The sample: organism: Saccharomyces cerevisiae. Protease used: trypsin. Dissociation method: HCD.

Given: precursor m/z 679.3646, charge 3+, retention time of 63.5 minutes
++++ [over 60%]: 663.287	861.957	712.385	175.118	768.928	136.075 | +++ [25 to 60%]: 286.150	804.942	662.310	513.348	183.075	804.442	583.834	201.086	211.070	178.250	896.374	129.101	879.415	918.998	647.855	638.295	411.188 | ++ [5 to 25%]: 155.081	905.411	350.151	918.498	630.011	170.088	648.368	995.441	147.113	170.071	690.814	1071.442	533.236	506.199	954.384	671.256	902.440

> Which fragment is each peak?
175.118 is y(1) +R | 513.348 is y(4) +KPL | 583.834 is y(10)^2+ | 647.855 is y(11)^2+ +Q | 712.385 is y(12)^2+ +E | 768.928 is y(13)^2+ +I | 804.442 is y(14)^2+ +A | 861.957 is y(15)^2+ +D | 918.498 is y(16)^2+ +I | 201.086 is b(2) +EA | 183.075 is b(2)-H2O | 411.188 is b(4)-H2O | 804.942 is y(14)^2+ isotope | 918.998 is y(16)^2+ isotope

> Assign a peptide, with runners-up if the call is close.
EAIDAIEQPSRPTDKPLR
Probability: 0.99

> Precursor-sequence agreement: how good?
Calculation gives m/z 679.3639, hence an error of +1.1 ppm.

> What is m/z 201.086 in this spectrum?
The signal at m/z 201.086 corresponds to b(2), namely the first 2 residues (EA), charge 1+.

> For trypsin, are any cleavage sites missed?
No.